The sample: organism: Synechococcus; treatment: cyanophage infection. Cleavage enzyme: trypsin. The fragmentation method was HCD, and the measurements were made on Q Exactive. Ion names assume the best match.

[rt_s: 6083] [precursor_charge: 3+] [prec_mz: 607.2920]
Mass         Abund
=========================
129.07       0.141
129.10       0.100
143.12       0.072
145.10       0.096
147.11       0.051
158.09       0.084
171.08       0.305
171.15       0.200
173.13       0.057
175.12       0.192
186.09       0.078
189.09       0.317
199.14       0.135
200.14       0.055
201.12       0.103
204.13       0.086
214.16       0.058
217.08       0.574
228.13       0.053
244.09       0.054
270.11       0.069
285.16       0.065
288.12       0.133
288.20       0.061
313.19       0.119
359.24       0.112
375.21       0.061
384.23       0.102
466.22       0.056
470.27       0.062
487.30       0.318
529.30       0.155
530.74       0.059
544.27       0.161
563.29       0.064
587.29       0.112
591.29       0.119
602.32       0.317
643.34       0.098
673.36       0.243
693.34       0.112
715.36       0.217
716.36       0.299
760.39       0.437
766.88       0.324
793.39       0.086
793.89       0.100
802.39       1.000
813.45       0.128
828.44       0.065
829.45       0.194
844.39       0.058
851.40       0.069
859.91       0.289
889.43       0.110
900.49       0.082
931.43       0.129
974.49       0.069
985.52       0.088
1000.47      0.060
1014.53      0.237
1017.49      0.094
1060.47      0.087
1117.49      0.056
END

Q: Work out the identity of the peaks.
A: y1 +R = 175.12, y2 +L = 288.20, y3 +A = 359.24, y4 +Q = 487.30, y5 +D = 602.32, y6 +A = 673.36, y7 +S = 760.39, y8 +E = 889.43, y9 +Q = 1017.49, y12++ +RPD = 693.34, y13++ +F = 766.88, y14++ +A = 802.39, y15++ +D = 859.91, b2 +TD = 217.08, b3 +A = 288.12, b5 +FR = 591.29, b8 +PDQ = 931.43, b8++ = 466.22, b9 +E = 1060.47, b9++ = 530.74, y1-NH3 = 158.09, y4-NH3 = 470.27, y9-NH3 = 1000.47, y14-H2O++ = 793.39, y14-NH3++ = 793.89, b3-H2O = 270.11, a2 = 189.09, a5 = 563.29, internal-DQ = 244.09, internal-QAL = 313.19, internal-AFR = 375.21

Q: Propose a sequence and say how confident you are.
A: TDAFRPDQESADQALR
Conf.: high, 99%
Other candidates: none

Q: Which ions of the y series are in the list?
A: y1, y2, y3, y4, y5, y6, y7, y8, y9, y12, y13, y14 and y15.

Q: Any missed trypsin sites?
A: No, none.

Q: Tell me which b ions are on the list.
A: b2, b3, b5, b8 and b9.